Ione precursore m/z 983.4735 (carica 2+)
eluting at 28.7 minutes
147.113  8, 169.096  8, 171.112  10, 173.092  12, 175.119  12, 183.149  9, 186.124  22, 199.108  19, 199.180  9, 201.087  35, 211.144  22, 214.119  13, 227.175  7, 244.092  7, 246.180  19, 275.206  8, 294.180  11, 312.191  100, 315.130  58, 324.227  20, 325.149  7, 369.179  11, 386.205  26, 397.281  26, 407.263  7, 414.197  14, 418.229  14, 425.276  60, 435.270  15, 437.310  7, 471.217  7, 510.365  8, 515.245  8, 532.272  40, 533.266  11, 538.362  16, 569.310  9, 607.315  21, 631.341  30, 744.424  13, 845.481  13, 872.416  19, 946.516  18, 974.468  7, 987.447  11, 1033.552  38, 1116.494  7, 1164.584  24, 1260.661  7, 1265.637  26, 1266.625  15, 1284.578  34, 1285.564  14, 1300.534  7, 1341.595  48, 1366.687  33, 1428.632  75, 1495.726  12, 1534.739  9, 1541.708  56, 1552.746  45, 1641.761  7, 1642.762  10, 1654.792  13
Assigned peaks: 147.113 y1 +K, 246.180 y2 +V, 418.229 y4 +GD, 532.272 y5 +N, 631.341 y6 +V, 744.424 y7 +L, 845.481 y8 +T, 946.516 y9 +T, 1033.552 y10 +S, 1164.584 y11 +M, 1265.637 y12 +T, 1366.687 y13 +T, 1495.726 y14 +E, 1552.746 y15 +G, 201.087 b2 +AE, 315.130 b3 +N, 414.197 b4 +V, 471.217 b5 +G, 515.245 y5-17, 1534.739 y15-18, 173.092 a2, 386.205 a4, 974.468 precursor-18^2
Matches:
#1 AENVGETTMSTTLVNGDVK [99%]
Modified residues: none
Elemental formula: C80H136N22O33S
Theoretical neutral mass: 1964.9361 Da
Intensity explained: 39%
Cleavages seen: 16 of 18
Probable co-eluting peptide: TPLIISGPAEDSSEMYKK (2+, m/z 983.50): 199.108 b2, 275.206 y2, 312.191 b3, 425.276 b4, 538.362 b5, 569.310 y4, 872.416 y7, 987.447 y8, 1284.578 y11, 1341.595 y12, 1428.632 y13, 1541.708 y14, 1654.792 y15

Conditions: Protein digestion was performed with trypsin. Spectra from Q Exactive.